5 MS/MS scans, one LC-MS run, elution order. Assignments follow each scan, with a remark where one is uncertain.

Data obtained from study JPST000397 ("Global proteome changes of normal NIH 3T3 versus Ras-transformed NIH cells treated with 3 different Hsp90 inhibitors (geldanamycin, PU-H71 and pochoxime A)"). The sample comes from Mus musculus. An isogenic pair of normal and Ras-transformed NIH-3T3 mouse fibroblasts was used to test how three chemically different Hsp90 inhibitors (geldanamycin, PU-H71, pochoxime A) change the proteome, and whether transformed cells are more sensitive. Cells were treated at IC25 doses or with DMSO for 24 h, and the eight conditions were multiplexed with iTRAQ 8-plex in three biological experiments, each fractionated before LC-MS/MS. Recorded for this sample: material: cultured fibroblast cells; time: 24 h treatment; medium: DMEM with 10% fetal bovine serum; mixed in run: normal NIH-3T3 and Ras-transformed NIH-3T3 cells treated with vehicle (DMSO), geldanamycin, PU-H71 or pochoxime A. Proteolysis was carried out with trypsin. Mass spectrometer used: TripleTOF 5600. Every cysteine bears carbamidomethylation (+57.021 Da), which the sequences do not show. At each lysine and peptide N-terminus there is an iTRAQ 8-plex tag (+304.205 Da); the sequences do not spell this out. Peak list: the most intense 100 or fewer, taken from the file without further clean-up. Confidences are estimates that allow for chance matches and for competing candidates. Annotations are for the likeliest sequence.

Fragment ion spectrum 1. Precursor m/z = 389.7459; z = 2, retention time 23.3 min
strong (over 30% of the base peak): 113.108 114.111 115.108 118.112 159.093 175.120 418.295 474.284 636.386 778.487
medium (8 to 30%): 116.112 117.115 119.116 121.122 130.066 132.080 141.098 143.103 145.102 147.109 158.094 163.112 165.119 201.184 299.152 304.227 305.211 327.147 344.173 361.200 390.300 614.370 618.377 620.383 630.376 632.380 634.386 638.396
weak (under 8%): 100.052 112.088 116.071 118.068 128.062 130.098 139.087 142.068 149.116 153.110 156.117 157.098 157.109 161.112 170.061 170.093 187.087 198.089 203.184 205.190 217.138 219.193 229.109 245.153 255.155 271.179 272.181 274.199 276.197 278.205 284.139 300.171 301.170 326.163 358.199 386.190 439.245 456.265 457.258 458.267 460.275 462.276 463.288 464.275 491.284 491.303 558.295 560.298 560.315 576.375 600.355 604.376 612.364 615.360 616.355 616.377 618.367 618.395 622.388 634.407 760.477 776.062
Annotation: no assignments
Proposed peptides: unassigned

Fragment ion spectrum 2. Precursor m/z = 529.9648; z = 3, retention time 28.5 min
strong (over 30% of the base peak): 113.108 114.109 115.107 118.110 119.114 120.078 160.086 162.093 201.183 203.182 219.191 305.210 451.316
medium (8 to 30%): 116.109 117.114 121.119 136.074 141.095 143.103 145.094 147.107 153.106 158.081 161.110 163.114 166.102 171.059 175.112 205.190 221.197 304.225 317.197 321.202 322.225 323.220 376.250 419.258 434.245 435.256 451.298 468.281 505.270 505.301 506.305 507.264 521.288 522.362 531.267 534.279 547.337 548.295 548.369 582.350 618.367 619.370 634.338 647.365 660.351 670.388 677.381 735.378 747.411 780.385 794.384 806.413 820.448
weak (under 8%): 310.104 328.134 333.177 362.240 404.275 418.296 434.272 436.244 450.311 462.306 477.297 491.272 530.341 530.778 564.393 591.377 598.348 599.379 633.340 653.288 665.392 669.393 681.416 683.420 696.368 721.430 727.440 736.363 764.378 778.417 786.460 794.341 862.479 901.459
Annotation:
451.316 y1
582.350 y2
669.393 y3
507.264 b2
735.378 b4
806.413 b5
778.417 a5
305.210 tag ion
113.108 tag reporter
114.109 tag reporter
115.107 tag reporter
116.109 tag reporter
117.114 tag reporter
118.110 tag reporter
119.114 tag reporter
121.119 tag reporter
Proposed peptides:
1) SDLDAISMK [good, 85%]
Modified residues: only the fixed ones | Share of listed intensity explained: 30% | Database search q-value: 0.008

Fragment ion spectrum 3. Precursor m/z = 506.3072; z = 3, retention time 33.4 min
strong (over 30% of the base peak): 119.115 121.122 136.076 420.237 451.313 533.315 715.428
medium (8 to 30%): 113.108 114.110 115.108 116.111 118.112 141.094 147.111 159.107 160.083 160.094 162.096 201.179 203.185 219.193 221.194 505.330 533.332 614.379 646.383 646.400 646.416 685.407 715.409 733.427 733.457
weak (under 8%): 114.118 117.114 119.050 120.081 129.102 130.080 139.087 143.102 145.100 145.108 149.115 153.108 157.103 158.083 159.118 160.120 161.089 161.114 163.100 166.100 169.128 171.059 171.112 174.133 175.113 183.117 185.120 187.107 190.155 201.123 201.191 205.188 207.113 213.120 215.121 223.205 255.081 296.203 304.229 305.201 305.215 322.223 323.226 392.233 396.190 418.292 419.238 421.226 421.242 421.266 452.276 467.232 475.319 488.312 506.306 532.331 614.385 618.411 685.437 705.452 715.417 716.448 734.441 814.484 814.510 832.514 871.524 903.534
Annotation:
451.313 y1
614.379 y2
733.427 b4
903.534 b6
715.428 b4-H2O
506.306 prec+++
136.076 imm. Y
113.108 tag reporter
114.110 tag reporter
114.118 tag reporter
115.108 tag reporter
116.111 tag reporter
117.114 tag reporter
118.112 tag reporter
119.115 tag reporter
121.122 tag reporter
Proposed peptides:
1) VDITGLYK [speculative, 30%]

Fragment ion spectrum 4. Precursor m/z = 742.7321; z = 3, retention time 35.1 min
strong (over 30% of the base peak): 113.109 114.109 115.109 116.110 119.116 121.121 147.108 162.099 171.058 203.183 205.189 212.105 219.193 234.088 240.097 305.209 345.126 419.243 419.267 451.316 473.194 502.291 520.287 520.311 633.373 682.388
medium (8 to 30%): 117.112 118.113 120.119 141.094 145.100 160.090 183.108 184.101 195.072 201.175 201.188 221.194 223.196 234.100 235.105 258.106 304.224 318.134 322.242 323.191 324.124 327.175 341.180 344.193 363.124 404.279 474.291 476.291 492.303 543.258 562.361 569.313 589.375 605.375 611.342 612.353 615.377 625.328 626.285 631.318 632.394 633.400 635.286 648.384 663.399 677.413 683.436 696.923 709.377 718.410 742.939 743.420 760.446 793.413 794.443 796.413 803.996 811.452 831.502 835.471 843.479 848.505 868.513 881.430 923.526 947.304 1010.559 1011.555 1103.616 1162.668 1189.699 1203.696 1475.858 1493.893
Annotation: no assignments
Proposed peptides: no reliable match

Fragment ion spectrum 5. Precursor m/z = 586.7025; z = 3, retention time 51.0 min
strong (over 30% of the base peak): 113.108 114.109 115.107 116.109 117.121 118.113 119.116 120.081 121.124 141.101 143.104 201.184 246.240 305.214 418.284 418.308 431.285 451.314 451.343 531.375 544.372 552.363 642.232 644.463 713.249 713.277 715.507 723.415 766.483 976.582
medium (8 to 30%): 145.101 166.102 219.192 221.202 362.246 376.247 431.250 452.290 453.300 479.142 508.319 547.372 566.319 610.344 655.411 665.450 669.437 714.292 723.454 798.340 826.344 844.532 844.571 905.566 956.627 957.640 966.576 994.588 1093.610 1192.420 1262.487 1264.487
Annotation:
451.314 y1
552.363 y2
665.450 y3
418.284 y5++
452.290 b1
610.344 b3
994.588 b7
905.566 y6-NH3
976.582 b7-H2O
305.214 tag ion
113.108 tag reporter
114.109 tag reporter
115.107 tag reporter
116.109 tag reporter
117.121 tag reporter
118.113 tag reporter
119.116 tag reporter
Proposed peptides:
1) FGTLLSAVITK [good, 85%]
Modified residues: only the fixed ones | Share of listed intensity explained: 35% | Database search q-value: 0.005